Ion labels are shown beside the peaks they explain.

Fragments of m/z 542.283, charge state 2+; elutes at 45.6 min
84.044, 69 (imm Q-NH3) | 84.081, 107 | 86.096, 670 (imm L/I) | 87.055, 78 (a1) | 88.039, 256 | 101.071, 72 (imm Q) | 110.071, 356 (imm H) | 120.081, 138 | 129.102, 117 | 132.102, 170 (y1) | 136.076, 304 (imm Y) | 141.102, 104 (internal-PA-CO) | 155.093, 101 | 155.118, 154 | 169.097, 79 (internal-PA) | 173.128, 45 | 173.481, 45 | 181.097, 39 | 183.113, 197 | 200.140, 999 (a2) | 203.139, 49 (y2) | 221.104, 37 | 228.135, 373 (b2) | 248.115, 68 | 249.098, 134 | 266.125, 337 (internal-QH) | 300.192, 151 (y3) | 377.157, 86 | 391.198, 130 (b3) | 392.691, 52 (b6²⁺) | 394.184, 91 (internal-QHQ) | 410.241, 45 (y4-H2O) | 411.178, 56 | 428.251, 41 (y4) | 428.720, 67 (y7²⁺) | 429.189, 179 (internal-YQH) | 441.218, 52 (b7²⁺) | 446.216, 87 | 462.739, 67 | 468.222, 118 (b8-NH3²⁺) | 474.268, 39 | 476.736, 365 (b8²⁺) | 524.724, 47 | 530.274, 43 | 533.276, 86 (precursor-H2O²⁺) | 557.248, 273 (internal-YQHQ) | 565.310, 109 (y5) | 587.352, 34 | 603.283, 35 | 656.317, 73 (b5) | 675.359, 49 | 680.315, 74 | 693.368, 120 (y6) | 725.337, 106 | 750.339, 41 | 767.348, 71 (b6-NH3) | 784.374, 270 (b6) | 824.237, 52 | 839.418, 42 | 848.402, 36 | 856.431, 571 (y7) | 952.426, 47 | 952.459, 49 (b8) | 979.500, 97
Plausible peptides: {"NLYQHQPAL": "99%"}
Modifications: none
Formula: C49H74N14O14
Theoretical neutral mass: 1082.5509 Da
Bonds covered: 7 of 8
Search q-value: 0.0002
Taxon: Homo sapiens
Neutral mass: 1082.551 Da

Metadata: The sample was obtained from Homo sapiens. Experimental condition: run type: fraction series; strain: SK-N-MC expressing HLA-A*02:01; material: cells; health: Ewing sarcoma; treatment: interferon gamma; dose: 100 IU/mL; time: 24 h; extract: HLA class I peptides (bb7.2 immunoprecipitation); fraction: 6. Take into account that no protease digestion was applied to these peptides. MS/MS on Orbitrap Fusion, fragmentation by HCD.